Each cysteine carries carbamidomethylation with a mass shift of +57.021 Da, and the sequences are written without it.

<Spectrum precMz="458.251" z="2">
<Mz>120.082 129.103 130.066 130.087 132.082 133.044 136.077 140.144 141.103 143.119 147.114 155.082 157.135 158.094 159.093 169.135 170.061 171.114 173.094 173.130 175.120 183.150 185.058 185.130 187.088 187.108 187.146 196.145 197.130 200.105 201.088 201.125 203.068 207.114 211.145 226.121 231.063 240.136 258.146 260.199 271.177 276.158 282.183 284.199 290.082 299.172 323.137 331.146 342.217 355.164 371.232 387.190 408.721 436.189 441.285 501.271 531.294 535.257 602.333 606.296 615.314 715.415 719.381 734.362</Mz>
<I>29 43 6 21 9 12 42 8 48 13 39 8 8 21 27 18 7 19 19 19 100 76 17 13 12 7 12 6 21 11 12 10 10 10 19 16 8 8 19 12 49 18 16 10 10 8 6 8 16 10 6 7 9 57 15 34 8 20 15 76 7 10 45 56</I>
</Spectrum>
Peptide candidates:
1) VPIAVCEK | 99%
Modifications: only the fixed ones
Molecular formula: C40H70N10O12S
Calculated mass: 914.4895 Da
Matched intensity: 32%
Bonds covered: 7 of 7
From protein: 1-phosphatidylinositol 3-phosphate 5-kinase (PIKFYVE, Q9Y2I7)
Organism: Homo sapiens
Fragment ions:
m/z 129.103: y1-H2O
m/z 130.087: y1-NH3
m/z 133.044: C(cam) immonium
m/z 147.114: y1
m/z 169.135: a2
m/z 197.130: b2
m/z 258.146: y2-H2O
m/z 276.158: y2
m/z 282.183: int(PIA)
m/z 284.199: int(IAV)
m/z 331.146: int(AVC)
m/z 408.721: y7^2
m/z 436.189: y3
m/z 535.257: y4
m/z 606.296: y5
m/z 719.381: y6

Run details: Species: Homo sapiens. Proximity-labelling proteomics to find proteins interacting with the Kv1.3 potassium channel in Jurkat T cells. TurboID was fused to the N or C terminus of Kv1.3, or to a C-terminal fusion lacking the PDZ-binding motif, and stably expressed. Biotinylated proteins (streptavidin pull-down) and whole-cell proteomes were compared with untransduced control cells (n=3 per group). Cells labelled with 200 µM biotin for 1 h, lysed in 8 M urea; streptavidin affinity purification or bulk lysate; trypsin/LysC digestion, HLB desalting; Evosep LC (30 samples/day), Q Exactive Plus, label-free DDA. Experimental condition: strain: Jurkat clone E6-1; material: cells; medium: RPMI-1640 with 10% FBS. Proteolytic enzyme: trypsin. Fragments with a clear isotope pattern were recalculated as singly charged ions.